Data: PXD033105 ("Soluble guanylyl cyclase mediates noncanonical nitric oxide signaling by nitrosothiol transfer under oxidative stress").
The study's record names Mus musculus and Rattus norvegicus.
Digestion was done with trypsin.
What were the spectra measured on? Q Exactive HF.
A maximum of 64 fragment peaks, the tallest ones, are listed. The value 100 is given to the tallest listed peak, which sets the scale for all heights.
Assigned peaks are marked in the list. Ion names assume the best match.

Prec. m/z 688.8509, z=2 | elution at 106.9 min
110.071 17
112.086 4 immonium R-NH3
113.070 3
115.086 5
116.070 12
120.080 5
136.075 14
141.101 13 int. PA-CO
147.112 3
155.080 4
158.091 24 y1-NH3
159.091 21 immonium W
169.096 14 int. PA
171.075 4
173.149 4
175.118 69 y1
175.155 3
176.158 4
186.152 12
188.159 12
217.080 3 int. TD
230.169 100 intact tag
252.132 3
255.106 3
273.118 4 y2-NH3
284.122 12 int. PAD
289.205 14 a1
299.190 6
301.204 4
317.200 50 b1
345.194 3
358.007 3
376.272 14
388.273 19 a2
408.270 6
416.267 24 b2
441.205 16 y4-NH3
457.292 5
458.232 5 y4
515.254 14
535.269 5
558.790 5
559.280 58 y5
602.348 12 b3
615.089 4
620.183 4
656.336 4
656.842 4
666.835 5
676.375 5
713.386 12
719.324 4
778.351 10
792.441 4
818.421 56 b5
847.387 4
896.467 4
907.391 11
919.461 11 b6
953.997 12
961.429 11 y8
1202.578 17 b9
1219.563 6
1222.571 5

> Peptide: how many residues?
10 residues in total.

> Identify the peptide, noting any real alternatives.
* (+229.16)-SVWTDTPADR (confident)

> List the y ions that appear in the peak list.
y1, y4, y5 and y8.

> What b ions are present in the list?
b1, b2, b3, b5, b6 and b9.

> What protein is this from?
GPALPP motifs-containing protein 1 (Gpalpp1, Q69ZC8, Mus musculus), residues 227 to 236; the same sequence is also encoded elsewhere (other genes: 2).

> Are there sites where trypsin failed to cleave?
Missed sites: 0.